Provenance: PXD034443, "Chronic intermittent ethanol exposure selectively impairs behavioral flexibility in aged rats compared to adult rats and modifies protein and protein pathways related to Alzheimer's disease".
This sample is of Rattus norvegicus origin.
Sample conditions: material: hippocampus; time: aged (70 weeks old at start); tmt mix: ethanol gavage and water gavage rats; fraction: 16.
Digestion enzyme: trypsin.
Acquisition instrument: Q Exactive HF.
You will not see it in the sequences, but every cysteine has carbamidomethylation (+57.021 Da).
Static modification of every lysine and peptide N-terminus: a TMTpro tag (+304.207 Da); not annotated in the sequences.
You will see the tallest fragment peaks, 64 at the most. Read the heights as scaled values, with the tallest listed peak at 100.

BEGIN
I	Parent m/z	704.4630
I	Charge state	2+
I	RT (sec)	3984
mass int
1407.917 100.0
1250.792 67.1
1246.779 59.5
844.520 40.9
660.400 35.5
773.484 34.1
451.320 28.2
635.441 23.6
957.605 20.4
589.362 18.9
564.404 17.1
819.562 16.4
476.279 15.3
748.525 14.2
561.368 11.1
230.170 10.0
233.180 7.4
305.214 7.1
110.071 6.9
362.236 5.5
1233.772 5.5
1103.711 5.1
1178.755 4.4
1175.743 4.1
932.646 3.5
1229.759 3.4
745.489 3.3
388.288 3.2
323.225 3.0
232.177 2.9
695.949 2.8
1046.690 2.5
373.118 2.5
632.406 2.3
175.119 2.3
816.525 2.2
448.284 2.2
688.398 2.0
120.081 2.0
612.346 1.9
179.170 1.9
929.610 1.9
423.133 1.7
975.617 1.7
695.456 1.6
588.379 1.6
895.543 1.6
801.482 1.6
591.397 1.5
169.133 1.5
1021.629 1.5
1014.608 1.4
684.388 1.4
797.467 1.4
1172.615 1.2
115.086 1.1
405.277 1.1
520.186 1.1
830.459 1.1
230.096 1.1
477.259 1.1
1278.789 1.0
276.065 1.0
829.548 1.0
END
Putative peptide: GNIALAIK
Confidence: 0.99
Theoretical neutral mass: 1406.9106 Da; Bonds covered: 7 of 7; Order not shown by the fragments: none
Fragment assignments: 451.320 -> y1 +K, 564.404 -> y2 +I, 635.441 -> y3 +A, 748.525 -> y4 +L, 819.562 -> y5 +A, 932.646 -> y6 +I, 1046.690 -> y7 +N, 362.236 -> b1 +G, 476.279 -> b2 +N, 589.362 -> b3 +I, 660.400 -> b4 +A, 773.484 -> b5 +L, 844.520 -> b6 +A, 957.605 -> b7 +I, 448.284 -> a2, 561.368 -> a3, 632.406 -> a4, 745.489 -> a5, 816.525 -> a6, 929.610 -> a7, 695.456 -> p-18^2, 695.949 -> p-17^2, 1407.917 -> p, 305.214 -> intact tag